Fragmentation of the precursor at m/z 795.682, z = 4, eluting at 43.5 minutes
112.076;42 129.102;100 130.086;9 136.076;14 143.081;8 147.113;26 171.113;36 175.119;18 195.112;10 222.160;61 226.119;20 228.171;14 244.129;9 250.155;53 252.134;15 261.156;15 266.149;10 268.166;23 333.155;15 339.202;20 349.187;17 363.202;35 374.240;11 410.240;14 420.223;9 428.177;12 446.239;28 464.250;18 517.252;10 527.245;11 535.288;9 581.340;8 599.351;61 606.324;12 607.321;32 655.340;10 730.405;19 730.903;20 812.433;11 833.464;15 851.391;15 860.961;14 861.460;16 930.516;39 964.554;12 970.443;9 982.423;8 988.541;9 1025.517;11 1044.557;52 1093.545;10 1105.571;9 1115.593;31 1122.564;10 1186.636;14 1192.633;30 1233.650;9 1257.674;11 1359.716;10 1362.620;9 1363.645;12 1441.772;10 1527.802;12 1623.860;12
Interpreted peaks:
129.102 y1-H2O
599.351 y5
250.155 b2-H2O
1044.557 y10
112.076 a1
930.516 y8
363.202 PPPA internal
1115.593 y11
147.113 y1
268.166 b2
226.119 PQ internal
730.903 b13 2+ M+1
339.202 b6 2+
730.405 b13 2+
464.250 PPPAT internal
861.460 y18 2+ M+1
833.464 y7
261.156 y2
252.134 GPP internal
410.240 PQLA internal
1186.636 y12
860.961 y18 2+
428.177 PSQD internal
1623.860 y17
812.433 y17 2+
1257.674 y13
527.245 PSQDV internal
374.240 y3
1441.772 b13-H2O
266.149 PPA internal
195.112 PP internal
244.129 y2-NH3
130.086 y1-NH3
535.288 PPPATA internal
988.541 b19-H2O 2+
143.081 AA internal
Best candidate: [Acetyl]-PKPQLAQKPSQDVPPPATAAAGGPPHPQLNK (prob. 0.99)
Elemental formula: C142H227N41O42
Intensity explained: 64%
Bonds covered: 14 of 30
Source protein: Synapsin-1 (SYN1, P17600)
Taxon: Homo sapiens
Neutral mass: 3178.699 Da
Order taken from the database: P1-K2, P3-A6, Q7-V13, P15-T18, P25-H26, P27-Q28

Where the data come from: Species: Homo sapiens. Protease: trypsin. Frag. method: HCD.